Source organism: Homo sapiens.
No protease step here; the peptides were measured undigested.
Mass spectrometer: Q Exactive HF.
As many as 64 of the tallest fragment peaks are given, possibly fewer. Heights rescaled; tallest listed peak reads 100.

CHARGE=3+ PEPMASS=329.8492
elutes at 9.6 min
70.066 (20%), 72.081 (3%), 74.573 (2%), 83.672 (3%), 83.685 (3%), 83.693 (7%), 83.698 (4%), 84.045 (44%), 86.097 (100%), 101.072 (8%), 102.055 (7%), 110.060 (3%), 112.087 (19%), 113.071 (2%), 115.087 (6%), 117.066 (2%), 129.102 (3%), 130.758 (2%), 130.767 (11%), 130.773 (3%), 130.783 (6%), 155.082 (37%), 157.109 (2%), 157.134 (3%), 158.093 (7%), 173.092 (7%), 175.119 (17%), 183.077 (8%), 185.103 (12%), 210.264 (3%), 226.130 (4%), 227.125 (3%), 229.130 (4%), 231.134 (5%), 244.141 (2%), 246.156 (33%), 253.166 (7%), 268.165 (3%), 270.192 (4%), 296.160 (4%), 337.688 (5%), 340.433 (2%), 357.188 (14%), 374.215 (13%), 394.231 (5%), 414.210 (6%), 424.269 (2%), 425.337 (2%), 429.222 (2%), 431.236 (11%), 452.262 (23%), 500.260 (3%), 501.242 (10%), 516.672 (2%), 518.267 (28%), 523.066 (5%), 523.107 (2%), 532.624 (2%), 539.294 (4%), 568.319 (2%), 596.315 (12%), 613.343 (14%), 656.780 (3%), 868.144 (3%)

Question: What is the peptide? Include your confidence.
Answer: EALRSGQAR
Match confidence: secure

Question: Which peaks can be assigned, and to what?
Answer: 84.045 = imm. E-H2O, 86.097 = imm. L/I, 101.072 = imm. Q, 102.055 = a1, 112.087 = imm. R-NH3, 157.109 = y1-H2O, 158.093 = y1-NH3, 173.092 = a2, 175.119 = y1, 183.077 = b2-H2O, 226.130 = int(RS-H2O), 227.125 = b4-NH3²⁺, 229.130 = y2-NH3, 244.141 = int(RS), 246.156 = y2, 270.192 = int(LR), 296.160 = b3-H2O, 337.688 = y6²⁺, 357.188 = y3-NH3, 374.215 = y3, 394.231 = y7²⁺, 414.210 = y4-NH3, 429.222 = int(RSGQ), 431.236 = y4, 452.262 = b4-H2O, 500.260 = y5-H2O, 501.242 = y5-NH3, 518.267 = y5, 539.294 = b5-H2O, 596.315 = b6-H2O

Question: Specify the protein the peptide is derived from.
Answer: OCIA domain-containing protein 1 (OCIAD1, Q9NX40), residues 112 to 120.

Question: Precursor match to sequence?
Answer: The deviation from the calculated m/z of 329.8492 is 0.0 ppm.